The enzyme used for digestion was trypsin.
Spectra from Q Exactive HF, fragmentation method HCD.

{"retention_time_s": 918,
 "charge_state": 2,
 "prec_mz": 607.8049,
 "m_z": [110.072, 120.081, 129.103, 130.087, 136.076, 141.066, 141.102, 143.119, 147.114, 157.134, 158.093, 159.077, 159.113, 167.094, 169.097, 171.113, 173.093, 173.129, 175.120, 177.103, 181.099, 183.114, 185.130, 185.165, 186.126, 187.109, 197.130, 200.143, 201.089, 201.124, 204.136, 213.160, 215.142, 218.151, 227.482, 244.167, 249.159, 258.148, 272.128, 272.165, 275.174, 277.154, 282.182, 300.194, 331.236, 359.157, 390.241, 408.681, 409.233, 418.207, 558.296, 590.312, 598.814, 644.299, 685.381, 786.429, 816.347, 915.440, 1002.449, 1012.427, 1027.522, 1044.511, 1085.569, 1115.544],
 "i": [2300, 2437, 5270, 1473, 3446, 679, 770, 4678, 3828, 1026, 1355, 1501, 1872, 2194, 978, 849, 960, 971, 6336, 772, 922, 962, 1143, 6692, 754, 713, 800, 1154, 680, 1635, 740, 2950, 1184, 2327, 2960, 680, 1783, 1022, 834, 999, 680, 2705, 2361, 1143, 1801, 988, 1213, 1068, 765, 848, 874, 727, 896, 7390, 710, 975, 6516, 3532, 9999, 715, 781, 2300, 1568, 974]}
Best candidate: VLSVD(+57.02)PENER
Estimated confidence: good
Alternatives: none
PTMs: carbamidomethylation on D5
Chemical formula: C50H83N15O20
Monoisotopic mass: 1213.5939 Da
Precursor mass error: +1.1 ppm
Explained intensity: 39%
Bonds covered: 7 of 9
What each peak is:
ion	m/z
y1-17	158.09
y1	175.12
a2	185.17
b2	213.16
b3-18	282.18
b3	300.19
internal SVD(+57.02)	359.16
y6^2	408.68
y3	418.21
y5	644.30
y6	816.35
y8	1002.45
y9	1115.54